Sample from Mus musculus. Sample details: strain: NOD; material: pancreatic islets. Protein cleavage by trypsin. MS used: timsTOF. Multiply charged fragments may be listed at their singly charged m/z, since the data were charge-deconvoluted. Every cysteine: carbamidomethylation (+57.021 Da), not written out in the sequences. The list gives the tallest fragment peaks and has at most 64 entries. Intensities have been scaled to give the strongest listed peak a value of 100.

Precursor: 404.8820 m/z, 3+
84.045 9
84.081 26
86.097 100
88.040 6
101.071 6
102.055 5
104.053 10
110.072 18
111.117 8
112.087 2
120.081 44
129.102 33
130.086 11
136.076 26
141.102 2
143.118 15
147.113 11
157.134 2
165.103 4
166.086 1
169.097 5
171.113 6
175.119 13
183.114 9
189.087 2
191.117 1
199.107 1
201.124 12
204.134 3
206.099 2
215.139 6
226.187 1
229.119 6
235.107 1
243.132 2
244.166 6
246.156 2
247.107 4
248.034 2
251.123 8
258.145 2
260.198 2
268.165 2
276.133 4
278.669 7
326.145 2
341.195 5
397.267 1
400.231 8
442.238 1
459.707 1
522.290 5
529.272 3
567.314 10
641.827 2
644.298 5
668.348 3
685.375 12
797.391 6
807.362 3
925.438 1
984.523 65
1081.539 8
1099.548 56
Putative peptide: LDGLEERPQR
Match confidence: 99%
Next best: none in contention
Theoretical neutral mass: 1211.6258 Da
Intensity explained: 55%
Backbone bonds with an ion: 6 of 9
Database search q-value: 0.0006
From protein: Proteasome subunit alpha type-1 (Psma1, Q9R1P4)
Location: 233-242
Species: Mus musculus
Peptide ends: one end was not made by the enzyme
Residues the ladder does not order: G3-E5, P8-Q9
Explained peaks: 86.097 [imm L/I] | 984.523 [y8] | 1099.548 [y9] | 143.118 [int. GL-28] | 175.119 [y1] | 201.124 [a2] | 685.375 [y5] | 84.045 [imm E-18] | 1081.539 [y9-18] | 400.231 [y3] | 278.669 [y4^2] | 101.071 [imm Q] | 215.139 [int. LE-28] | 229.119 [b2] | 171.113 [int. GL] | 797.391 [y6-17] | 88.040 [imm D] | 102.055 [imm E] | 668.348 [y5-17] | 258.145 [a3] | 243.132 [int. LE] | 112.087 [imm R-17]